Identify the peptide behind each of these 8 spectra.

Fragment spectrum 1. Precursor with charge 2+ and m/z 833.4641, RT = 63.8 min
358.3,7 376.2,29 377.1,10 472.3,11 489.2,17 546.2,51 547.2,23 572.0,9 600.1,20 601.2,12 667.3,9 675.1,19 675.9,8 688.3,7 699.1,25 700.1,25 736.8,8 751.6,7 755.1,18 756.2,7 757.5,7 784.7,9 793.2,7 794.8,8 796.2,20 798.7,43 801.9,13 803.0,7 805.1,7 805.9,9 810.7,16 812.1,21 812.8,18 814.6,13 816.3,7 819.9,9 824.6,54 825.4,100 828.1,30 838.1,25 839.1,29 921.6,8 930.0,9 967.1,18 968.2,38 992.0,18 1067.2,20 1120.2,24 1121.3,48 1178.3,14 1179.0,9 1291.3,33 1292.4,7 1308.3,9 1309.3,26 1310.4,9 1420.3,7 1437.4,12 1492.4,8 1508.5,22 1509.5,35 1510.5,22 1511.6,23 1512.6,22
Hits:
- [TMT6plex]-QNQVEYEGLK[TMT6plex] | 99%
Chemical formula: C68[13C]8H122N16[15N]2O23 | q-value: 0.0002 | Protein: Protein bicaudal D homolog 1 (Bicd1, Q8BR07) | Location: 191-200 | Protein's organism: Mus musculus
What each peak is: 376.2 y1, 377.1 y1 M+1, 489.2 y2, 546.2 y3, 547.2 y3 M+1, 572.0 a3, 600.1 b3, 675.1 y4, 675.9 y4 M+1, 699.1 b4, 824.6 p-H2O^2, 825.4 p-NH3^2, 828.1 b5, 838.1 y5, 967.1 y6, 1120.2 b7, 1308.3 y9

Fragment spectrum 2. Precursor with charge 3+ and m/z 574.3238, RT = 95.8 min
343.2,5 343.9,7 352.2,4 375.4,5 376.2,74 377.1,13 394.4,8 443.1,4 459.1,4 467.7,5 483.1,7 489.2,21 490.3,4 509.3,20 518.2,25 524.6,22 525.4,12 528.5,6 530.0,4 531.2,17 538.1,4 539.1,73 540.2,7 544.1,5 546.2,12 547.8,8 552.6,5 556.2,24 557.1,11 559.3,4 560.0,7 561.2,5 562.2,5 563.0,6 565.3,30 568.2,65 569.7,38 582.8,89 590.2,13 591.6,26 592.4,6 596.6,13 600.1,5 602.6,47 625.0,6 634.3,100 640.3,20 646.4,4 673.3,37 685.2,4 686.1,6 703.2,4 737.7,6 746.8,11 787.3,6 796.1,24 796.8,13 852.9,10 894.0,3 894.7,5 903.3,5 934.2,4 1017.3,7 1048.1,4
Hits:
- [TMT6plex]-FSIDIETFYK[TMT6plex] | 98%
Chemical formula: C77[13C]8H127N13[15N]2O22 | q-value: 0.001 | Protein: Membrane-associated phosphatidylinositol transfer protein 2 (Pitpnm2, Q6ZPQ6) | Location: 107-116 | Protein's organism: Mus musculus
What each peak is: 376.2 y1, 509.3 b7-H2O^2, 518.2 b7^2, 539.1 y2, 540.2 y2 M+1, 559.3 b3-H2O, 568.2 p-H2O^3, 582.8 b8-H2O^2, 591.6 b8^2, 673.3 b9^2 or y9^2

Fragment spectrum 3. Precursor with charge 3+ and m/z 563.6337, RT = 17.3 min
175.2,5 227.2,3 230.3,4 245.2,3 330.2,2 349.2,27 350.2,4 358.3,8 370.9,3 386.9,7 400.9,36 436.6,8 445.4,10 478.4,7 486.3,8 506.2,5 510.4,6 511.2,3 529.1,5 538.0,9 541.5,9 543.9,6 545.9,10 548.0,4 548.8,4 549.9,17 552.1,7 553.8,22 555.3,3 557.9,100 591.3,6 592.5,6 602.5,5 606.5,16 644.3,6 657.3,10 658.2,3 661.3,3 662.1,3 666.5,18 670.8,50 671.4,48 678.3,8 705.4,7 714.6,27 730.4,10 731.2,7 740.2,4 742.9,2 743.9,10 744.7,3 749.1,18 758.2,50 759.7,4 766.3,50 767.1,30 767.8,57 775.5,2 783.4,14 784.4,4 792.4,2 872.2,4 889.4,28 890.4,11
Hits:
- [TMT6plex]-QQASRPNSLESSR | 99%
Chemical formula: C65[13C]4H118N23[15N]O25 | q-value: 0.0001
What each peak is: 330.2 a1, 349.2 y3, 350.2 y3 M+1, 358.3 b1, 400.9 b5^2, 445.4 y8^2, 478.4 y4, 486.3 b2, 506.2 b7^2, 549.9 b8^2, 557.9 p-H2O^3, 591.3 y5, 602.5 y11^2, 606.5 b9^2, 644.3 b4, 666.5 y12^2, 670.8 b10^2, 678.3 y6, 714.6 b11^2, 749.1 b12-H2O^2, 758.2 b12^2, 783.4 b5-NH3, 784.4 b5-NH3 M+1, 792.4 y7, 889.4 y8, 890.4 y8 M+1

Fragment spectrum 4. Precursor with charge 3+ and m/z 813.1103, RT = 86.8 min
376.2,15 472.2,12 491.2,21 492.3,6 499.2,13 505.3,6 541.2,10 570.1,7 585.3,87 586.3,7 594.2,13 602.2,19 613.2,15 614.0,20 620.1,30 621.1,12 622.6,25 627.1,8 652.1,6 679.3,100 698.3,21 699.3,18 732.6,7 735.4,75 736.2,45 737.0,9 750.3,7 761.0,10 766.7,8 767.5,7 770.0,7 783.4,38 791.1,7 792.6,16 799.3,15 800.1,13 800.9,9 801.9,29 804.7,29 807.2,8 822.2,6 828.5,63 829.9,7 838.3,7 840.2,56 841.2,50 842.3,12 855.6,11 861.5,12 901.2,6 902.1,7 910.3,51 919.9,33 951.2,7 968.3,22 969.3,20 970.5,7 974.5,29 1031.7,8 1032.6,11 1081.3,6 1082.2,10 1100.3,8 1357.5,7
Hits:
- [TMT6plex]-GLVAQIC[Carbamidomethyl]QSGLLQGYEDK[TMT6plex] | 99%
Chemical formula: C101[13C]8H179N25[15N]2O33S | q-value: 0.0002 | Protein: Ankyrin repeat domain 50 (Ankrd50, F7BE84) | Location: 92-109 | Protein's organism: Mus musculus
What each peak is: 376.2 y1, 491.2 y2, 492.3 y2 M+1, 499.2 b3, 570.1 b4, 594.2 b9^2, 602.2 y3-H2O, 613.2 b10-H2O^2, 620.1 y3, 621.1 y3 M+1, 622.6 b10^2, 679.3 b11^2, 698.3 b5, 735.4 b12^2, 783.4 y4, 799.3 b13^2, 804.7 y12-H2O^2, 807.2 p-H2O^3, 822.2 y5-H2O, 840.2 y5, 861.5 y13-H2O^2, 968.3 y6, 1031.7 b17^2, 1081.3 y7

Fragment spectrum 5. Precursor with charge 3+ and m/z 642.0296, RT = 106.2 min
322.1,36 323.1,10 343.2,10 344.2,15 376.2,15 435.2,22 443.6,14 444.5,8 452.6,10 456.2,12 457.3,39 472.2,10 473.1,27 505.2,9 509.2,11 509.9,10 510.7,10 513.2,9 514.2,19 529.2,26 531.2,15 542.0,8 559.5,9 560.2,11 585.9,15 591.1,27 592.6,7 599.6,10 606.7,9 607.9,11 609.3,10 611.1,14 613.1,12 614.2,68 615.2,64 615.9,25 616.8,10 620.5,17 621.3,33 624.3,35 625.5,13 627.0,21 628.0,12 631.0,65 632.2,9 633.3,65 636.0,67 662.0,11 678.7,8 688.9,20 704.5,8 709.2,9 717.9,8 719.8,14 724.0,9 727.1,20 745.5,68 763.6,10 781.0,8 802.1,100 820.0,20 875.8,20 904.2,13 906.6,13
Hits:
- [TMT6plex]-NFNVTVLTEELIFR | 90%
Chemical formula: C86[13C]4H143N20[15N]O25 | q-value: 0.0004 | Protein: LON peptidase N-terminal domain and ring finger 2 (Lonrf2, F6ZE64) | Location: 498-511 | Protein's organism: Mus musculus
What each peak is: 322.1 y2, 344.2 b1, 435.2 y3, 509.2 b7^2, 510.7 y8^2, 560.2 y9^2 or b8^2, 611.1 y10^2, 624.3 b9^2, 636.0 p-H2O^3, 688.9 b10^2, 717.9 y12^2, 745.5 b11^2, 802.1 b12^2

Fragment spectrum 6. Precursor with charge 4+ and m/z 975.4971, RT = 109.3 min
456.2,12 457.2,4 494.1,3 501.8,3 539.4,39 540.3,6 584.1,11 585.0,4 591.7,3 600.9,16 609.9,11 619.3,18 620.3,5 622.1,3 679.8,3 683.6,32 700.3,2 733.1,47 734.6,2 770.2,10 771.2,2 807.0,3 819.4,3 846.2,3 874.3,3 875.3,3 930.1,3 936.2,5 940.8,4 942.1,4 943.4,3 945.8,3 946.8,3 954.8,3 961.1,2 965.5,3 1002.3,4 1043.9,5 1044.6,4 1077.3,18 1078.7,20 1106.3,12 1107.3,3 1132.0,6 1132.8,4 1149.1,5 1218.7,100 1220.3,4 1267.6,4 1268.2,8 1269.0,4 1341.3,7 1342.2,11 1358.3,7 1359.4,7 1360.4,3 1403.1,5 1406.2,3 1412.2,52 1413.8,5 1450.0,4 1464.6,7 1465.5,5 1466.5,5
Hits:
- [TMT6plex]-IIYPGTQSEFVPQDLMDVSMNNLPPLWQPSPR | 90%
Chemical formula: C174[13C]4H273N42[15N]O51S2 | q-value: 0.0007 | Protein: Small G protein signaling modulator 1 (Sgsm1, Q8BPQ7) | Location: 421-452 | Protein's organism: Mus musculus
What each peak is: 456.2 y4 or b2, 539.4 y9^2, 584.1 y5, 585.0 y5 M+1, 609.9 b9^2, 619.3 b3, 620.3 b3 M+1, 733.1 b11^2, 770.2 y6, 771.2 y6 M+1, 874.3 b6, 1077.3 y9, 1132.0 b18^2, 1267.6 y22^2, 1341.3 y23^2, 1412.2 b23^2, 1464.6 b11, 1465.5 b11 M+1

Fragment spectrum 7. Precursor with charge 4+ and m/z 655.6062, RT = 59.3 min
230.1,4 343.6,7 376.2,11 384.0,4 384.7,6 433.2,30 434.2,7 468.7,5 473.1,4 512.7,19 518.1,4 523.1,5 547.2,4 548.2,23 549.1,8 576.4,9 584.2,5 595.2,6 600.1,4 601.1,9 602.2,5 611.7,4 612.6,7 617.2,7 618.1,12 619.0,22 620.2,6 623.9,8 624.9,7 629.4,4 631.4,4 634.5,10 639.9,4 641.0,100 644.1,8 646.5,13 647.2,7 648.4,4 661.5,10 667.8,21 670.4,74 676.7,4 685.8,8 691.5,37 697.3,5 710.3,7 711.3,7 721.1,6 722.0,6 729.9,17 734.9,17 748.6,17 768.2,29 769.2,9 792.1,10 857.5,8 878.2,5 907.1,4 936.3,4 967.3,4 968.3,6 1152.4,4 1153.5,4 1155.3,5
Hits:
- [TMT6plex]-VPSALAPASQEPPPAASAEADGK[TMT6plex] | 99%
Chemical formula: C109[13C]8H189N27[15N]2O38 | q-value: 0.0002 | Protein: Dynamin-1-like protein (Dnm1l, Q8K1M6) | Location: 536-558 | Protein's organism: Mus musculus
What each peak is: 376.2 y1, 433.2 y2, 434.2 y2 M+1, 548.2 y3, 549.1 y3 M+1, 576.4 b10^2, 584.2 b4, 619.0 y4, 620.2 y4 M+1, 641.0 b11^2, 661.5 y12-H2O^2, 670.4 y12^2, 697.3 b5, 734.9 y13^2, 768.2 b6, 769.2 b6 M+1, 857.5 b16^2

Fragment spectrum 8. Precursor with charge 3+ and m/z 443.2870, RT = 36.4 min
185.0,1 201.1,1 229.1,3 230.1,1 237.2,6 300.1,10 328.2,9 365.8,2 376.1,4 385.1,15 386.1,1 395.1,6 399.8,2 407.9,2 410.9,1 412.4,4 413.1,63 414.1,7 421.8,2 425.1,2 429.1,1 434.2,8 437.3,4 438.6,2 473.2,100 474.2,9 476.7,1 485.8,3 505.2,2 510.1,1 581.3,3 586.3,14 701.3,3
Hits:
- [TMT6plex]-RVLPQEK[TMT6plex] | 95%
Chemical formula: C54[13C]8H108N14[15N]2O15 | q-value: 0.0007 | Protein: Tyrosyl-DNA phosphodiesterase 1 (Tdp1, Q8BJ37) | Location: 108-114 | Protein's organism: Mus musculus
What each peak is: 300.1 b3^2, 365.8 y4^2, 376.1 y1, 412.4 b5^2, 413.1 y5-H2O^2, 437.3 p-H2O^3, 505.2 y2, 581.3 b3-NH3

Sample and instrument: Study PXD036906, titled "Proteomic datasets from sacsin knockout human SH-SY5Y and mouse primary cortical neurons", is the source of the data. The material is from Mus musculus. Proteolysis was carried out with trypsin. Fragmentation used: CID. MS2 resolution: low (0.5 m/z tolerance).